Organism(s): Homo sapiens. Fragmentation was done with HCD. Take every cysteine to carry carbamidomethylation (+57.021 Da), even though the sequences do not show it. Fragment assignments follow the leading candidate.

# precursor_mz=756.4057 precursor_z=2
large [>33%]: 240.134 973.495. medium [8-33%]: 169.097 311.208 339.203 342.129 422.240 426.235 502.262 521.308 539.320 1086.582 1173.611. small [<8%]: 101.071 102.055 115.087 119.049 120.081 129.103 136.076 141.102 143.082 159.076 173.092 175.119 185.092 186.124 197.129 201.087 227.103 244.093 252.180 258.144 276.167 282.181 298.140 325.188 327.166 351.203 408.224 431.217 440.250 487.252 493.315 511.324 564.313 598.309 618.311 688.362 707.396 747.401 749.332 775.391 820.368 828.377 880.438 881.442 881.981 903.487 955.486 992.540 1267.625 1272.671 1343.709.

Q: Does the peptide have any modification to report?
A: Negative.

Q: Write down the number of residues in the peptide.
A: The peptide is 15 residues long.

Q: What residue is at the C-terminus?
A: Arginine, i.e. R.

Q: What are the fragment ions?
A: 102.06 is Imm-E; 115.09 is internal AA-CO; 141.10 is a2; 143.08 is internal AA; 169.10 is b2; 175.12 is y1; 197.13 is internal VP; 227.10 is internal PE; 240.13 is b3; 258.14 is internal AVS; 276.17 is y2; 311.21 is a4; 339.20 is b4; 408.22 is b5-H2O; 426.24 is b5; 487.25 is y9^2; 502.26 is y4; 511.32 is a6; 521.31 is b6-H2O; 539.32 is b6; 688.36 is y6; 747.40 is precursor-H2O^2; 775.39 is y7; 955.49 is y9-H2O; 973.50 is y9; 992.54 is b11-H2O; 1086.58 is y10; 1173.61 is y11; 1272.67 is y12; 1343.71 is y13

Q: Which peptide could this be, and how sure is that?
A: PAAVSLPTSSVPETR
Conf.: high, 99%

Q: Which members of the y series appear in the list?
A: y1, y2, y4, y6, y7, y9, y10, y11, y12 and y13.

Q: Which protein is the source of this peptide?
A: Mitotic-spindle organizing protein 2A (MZT2A, Q6P582), residues 92 to 106 (not unique: other genes encoding it, 1).